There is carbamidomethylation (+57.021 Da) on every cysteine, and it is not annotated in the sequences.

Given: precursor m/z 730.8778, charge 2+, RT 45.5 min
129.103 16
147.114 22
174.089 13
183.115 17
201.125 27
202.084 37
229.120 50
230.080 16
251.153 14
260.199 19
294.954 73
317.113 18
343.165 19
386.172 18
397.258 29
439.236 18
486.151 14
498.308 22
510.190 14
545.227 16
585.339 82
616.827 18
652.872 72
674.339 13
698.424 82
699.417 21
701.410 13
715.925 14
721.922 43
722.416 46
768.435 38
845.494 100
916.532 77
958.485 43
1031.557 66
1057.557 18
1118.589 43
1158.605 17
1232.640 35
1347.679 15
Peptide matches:
1. LDNSDAFLSTHLK (99%)
Molecular formula: C64H101N17O22 | Explained intensity: 65% | Organism: Homo sapiens | Measured neutral mass: 1459.741 Da
Fragment ions:
129.103 16 = y1-H2O
147.114 22 = y1
174.089 13 = internal NS-CO
183.115 17 = unknown
201.125 27 = a2
202.084 37 = internal NS
229.120 50 = b2
230.080 16 = internal DN
251.153 14 = internal HL
260.199 19 = y2
294.954 73 = unknown
317.113 18 = internal DNS
343.165 19 = b3
386.172 18 = unknown
397.258 29 = y3
439.236 18 = internal LSTH
486.151 14 = unknown
498.308 22 = y4
510.190 14 = unknown
545.227 16 = b5
585.339 82 = y5
616.827 18 = y11^2+
652.872 72 = unknown
674.339 13 = y12^2+
698.424 82 = y6
699.417 21 = unknown
701.410 13 = unknown
715.925 14 = unknown
721.922 43 = unknown
722.416 46 = unknown
768.435 38 = unknown
845.494 100 = y7
916.532 77 = y8
958.485 43 = unknown
1031.557 66 = y9
1057.557 18 = unknown
1118.589 43 = y10
1158.605 17 = unknown
1232.640 35 = y11
1347.679 15 = y12

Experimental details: The biological material was derived from Homo sapiens. Peptide fragmentation: HCD.